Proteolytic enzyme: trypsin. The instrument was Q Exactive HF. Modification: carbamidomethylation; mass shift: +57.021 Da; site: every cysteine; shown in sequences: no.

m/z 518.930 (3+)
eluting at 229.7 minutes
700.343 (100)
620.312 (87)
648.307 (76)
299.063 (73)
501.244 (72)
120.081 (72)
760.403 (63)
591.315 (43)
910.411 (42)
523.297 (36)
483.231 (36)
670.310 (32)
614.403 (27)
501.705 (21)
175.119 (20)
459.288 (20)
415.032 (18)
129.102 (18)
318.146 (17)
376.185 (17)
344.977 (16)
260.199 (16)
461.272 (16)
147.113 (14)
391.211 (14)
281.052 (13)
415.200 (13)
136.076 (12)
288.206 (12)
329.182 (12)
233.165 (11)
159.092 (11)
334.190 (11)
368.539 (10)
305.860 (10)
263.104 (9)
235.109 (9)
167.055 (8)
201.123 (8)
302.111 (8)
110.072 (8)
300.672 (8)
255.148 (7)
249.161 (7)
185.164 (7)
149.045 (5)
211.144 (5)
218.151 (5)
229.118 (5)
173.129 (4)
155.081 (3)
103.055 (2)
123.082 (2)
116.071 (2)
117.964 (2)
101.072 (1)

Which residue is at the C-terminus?
Lysine, K.

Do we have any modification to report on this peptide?
None to report.

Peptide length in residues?
Residues: 13.

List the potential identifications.
RDAASFFDWLQAK
Confidence in the match: 99%

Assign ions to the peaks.
immonium Q = 101.072; immonium F = 120.081; y1-H2O = 129.102; y1 = 147.113; immonium W = 159.092; y2-NH3 = 201.123; y2 = 218.151; y3-NH3 = 329.182; internal DWL = 415.200; y4 = 459.288; b5-H2O = 483.231; b5 = 501.244; b6 = 648.307; y6 = 760.403; b8 = 910.411

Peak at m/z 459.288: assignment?
That peak, m/z 459.288, is y4: the last 4 residues (LQAK), charge 1+.

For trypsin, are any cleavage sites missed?
Yes, 1; the enzyme did not cut after R1.